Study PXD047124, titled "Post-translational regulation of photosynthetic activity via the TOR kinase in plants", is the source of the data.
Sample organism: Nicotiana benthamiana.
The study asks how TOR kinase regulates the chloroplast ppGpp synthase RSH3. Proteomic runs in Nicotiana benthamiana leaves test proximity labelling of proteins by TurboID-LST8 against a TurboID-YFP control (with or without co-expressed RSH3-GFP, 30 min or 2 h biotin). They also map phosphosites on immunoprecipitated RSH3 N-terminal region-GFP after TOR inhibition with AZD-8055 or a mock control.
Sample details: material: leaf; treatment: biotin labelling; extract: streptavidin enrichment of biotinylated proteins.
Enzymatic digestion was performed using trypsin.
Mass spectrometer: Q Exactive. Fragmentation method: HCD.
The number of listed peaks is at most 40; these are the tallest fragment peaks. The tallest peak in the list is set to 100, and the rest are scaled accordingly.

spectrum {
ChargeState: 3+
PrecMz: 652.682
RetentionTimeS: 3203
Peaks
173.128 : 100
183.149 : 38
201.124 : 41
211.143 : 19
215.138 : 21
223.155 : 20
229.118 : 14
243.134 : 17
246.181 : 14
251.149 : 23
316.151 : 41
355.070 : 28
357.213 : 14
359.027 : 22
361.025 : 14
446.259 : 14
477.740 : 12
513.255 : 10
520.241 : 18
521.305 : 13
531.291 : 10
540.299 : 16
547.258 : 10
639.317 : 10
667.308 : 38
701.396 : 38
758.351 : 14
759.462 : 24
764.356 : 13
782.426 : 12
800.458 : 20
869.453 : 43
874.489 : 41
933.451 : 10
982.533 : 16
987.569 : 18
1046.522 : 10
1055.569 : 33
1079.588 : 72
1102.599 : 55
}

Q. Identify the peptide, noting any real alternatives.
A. IEYNFPLPLSNFFQVK - very strong

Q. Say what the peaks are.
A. 215.138: a2, 243.134: b2, 246.181: y2, 357.213: y3-NH3, 520.241: b4, 521.305: y4, 531.291: y9-H2O(2+), 540.299: y9(2+), 639.317: a5, 667.308: b5, 764.356: b6, 782.426: y6, 869.453: y7, 982.533: y8, 1079.588: y9
Likely co-fragmented peptide: SLDLDSIIAEVK [z=2] - 201.124: b2, 316.151: b3, 446.259: y4, 759.462: y7, 874.489: y8, 987.569: y9, 1102.599: y10